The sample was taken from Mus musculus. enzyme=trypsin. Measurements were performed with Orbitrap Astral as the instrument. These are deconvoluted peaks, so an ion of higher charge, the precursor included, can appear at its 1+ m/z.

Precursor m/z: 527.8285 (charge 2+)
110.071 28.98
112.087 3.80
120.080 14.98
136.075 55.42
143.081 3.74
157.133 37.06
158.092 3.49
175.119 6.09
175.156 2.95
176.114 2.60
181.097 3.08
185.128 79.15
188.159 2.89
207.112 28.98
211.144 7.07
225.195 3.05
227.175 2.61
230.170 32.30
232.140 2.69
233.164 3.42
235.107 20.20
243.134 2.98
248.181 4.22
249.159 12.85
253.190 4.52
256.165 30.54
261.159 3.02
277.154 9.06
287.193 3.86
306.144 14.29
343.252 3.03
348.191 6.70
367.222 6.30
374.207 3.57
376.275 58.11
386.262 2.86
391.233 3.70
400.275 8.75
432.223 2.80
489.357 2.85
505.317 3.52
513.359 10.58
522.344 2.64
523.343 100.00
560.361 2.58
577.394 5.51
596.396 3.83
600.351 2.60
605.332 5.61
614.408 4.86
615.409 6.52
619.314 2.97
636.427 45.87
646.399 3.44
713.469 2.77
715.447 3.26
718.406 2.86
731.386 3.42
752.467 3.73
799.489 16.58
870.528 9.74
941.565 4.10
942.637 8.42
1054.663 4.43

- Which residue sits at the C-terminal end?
  Lysine (K)

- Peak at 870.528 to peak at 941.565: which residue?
  It works out to 71.037, which fits alanine (A) (residue mass 71.037).

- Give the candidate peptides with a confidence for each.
  IAAYLFK[TMT6plex] (prob. 99%)

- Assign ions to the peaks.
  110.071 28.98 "?"
112.087 3.80 "?"
120.080 14.98 "F immonium"
136.075 55.42 "Y immonium"
143.081 3.74 "internal-AA"
157.133 37.06 "a2"
158.092 3.49 "?"
175.119 6.09 "?"
175.156 2.95 "?"
176.114 2.60 "?"
181.097 3.08 "?"
185.128 79.15 "b2"
188.159 2.89 "?"
207.112 28.98 "internal-AY-CO"
211.144 7.07 "?"
225.195 3.05 "?"
227.175 2.61 "?"
230.170 32.30 "cleaved tag"
232.140 2.69 "?"
233.164 3.42 "internal-LF-CO"
235.107 20.20 "internal-AY"
243.134 2.98 "?"
248.181 4.22 "?"
249.159 12.85 "internal-YL-CO"
253.190 4.52 "?"
256.165 30.54 "b3"
261.159 3.02 "internal-LF"
277.154 9.06 "internal-YL"
287.193 3.86 "?"
306.144 14.29 "internal-AAY"
343.252 3.03 "?"
348.191 6.70 "internal-AYL"
367.222 6.30 "?"
374.207 3.57 "?"
376.275 58.11 "y1"
386.262 2.86 "?"
391.233 3.70 "?"
400.275 8.75 "?"
432.223 2.80 "?"
489.357 2.85 "?"
505.317 3.52 "?"
513.359 10.58 "?"
522.344 2.64 "?"
523.343 100.00 "y2"
560.361 2.58 "?"
577.394 5.51 "?"
596.396 3.83 "?"
600.351 2.60 "?"
605.332 5.61 "?"
614.408 4.86 "?"
615.409 6.52 "?"
619.314 2.97 "?"
636.427 45.87 "y3"
646.399 3.44 "?"
713.469 2.77 "?"
715.447 3.26 "?"
718.406 2.86 "?"
731.386 3.42 "?"
752.467 3.73 "?"
799.489 16.58 "y4"
870.528 9.74 "y5"
941.565 4.10 "y6"
942.637 8.42 "?"
1054.663 4.43 "?"

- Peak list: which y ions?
  y1, y2, y3, y4, y5 and y6.

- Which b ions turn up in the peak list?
  b2 and b3.

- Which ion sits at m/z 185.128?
  Ion: b2. m/z: 185.128. Corresponds to the first 2 residues (IA), charge 1+.

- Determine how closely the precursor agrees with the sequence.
  The calculated value is m/z 527.8286, and the resulting error is -0.1 ppm.